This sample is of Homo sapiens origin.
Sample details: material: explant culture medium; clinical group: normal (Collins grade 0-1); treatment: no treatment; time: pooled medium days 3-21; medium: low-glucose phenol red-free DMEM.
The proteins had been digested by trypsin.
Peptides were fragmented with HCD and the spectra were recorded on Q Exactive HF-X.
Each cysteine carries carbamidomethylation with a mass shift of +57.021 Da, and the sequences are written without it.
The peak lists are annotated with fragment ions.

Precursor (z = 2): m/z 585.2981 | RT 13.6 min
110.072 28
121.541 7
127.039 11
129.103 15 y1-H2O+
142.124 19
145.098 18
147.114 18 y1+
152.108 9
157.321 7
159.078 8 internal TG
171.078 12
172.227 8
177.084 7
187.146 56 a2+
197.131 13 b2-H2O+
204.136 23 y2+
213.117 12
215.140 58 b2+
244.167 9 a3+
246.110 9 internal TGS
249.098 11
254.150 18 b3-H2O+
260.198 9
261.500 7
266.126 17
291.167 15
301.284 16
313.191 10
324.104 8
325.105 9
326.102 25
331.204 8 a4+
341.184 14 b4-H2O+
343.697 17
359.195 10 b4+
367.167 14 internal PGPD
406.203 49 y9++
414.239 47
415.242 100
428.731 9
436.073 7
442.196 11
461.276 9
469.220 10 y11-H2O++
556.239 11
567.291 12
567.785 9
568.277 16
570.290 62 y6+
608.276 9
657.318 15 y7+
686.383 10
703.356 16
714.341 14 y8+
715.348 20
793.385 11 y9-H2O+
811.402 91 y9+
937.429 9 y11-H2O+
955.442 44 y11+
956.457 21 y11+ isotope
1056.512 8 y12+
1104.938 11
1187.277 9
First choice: LTGSPGSPGPDGK - confident
Theoretical neutral mass: 1168.5724 Da; Precursor error: +7.9 ppm; Cleavages seen: 8 of 12; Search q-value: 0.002; Neutral mass: 1168.582 Da; Specificity: one end was not made by the enzyme